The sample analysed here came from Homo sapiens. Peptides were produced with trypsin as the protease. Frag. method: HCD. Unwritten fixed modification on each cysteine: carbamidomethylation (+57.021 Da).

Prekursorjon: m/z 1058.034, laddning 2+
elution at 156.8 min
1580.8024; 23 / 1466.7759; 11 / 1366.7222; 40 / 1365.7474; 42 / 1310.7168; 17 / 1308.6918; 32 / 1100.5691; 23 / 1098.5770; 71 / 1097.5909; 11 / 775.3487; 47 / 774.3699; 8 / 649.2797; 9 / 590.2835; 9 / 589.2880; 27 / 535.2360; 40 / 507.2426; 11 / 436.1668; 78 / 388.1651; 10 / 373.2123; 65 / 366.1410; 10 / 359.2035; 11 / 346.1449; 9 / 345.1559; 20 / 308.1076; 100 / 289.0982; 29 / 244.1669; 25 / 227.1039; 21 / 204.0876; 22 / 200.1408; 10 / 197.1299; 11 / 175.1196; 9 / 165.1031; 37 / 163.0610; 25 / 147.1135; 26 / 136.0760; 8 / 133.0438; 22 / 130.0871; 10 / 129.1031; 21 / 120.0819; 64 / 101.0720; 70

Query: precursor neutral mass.
With 1.00728 as the proton mass, (m/z − 1.00728) × 2 = 2114.053 Da.

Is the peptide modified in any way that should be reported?
Yes, namely deamidation on Q14.

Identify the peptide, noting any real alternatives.
1. FCQVNTGPLPLLGQ(deam)SEPEK (very high)

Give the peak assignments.
- 101.0720: immonium Q
- 120.0819: immonium F
- 129.1031: y1-H2O
- 130.0871: y1-NH3
- 133.0438: immonium C(cam)
- 147.1135: y1
- 227.1039: internal EP
- 289.0982: internal CQ
- 308.1076: b2
- 373.2123: y3
- 388.1651: internal CQV
- 436.1668: b3
- 507.2426: a4
- 535.2360: b4
- 589.2880: y5
- 649.2797: b5
- 775.3487: y7
- 1098.5770: y10
- 1308.6918: y12
- 1365.7474: y13
- 1466.7759: y14
- 1580.8024: y15

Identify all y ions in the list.
y1, y3, y5, y7, y10, y12, y13, y14 and y15.

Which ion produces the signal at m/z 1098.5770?
m/z 1098.5770 is y10: the last 10 residues (PLLGQSEPEK), charge 1+.